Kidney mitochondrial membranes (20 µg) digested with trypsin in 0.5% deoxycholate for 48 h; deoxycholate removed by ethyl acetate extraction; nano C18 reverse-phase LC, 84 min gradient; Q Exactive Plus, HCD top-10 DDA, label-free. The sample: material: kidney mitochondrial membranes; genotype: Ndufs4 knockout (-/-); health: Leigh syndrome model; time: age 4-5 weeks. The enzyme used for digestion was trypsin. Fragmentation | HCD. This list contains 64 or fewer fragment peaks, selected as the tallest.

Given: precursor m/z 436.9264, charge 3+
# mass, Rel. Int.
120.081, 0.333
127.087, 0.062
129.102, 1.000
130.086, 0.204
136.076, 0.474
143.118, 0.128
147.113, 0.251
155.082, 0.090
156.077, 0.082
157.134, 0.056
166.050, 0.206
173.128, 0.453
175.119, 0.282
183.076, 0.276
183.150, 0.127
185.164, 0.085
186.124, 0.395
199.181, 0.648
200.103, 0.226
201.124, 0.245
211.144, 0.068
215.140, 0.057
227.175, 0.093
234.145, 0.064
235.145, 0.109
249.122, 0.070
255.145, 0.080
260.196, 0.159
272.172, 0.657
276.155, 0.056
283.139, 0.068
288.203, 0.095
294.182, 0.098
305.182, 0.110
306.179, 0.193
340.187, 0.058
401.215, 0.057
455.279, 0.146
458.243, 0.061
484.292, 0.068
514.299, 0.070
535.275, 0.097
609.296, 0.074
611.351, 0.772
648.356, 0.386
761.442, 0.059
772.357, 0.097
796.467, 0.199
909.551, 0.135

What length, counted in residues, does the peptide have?
Peptide length = 12 residues.

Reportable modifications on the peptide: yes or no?
No modifications to list.

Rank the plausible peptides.
1. AQTVIGKPIEPR - 99%

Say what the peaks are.
175.119 y1
183.076 b2-NH3
200.103 b2
255.145 y2-NH3
272.172 y2
283.139 b3-H2O
306.179 y5(2+)
340.187 PIE internal
401.215 y3
455.279 y8(2+)
514.299 y4
611.351 y5
796.467 y7
909.551 y8

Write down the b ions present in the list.
b2.

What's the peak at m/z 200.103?
m/z 200.103: b2, the first 2 residues (AQ), charge 1+.

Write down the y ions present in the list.
y1, y2, y3, y4, y5, y7 and y8.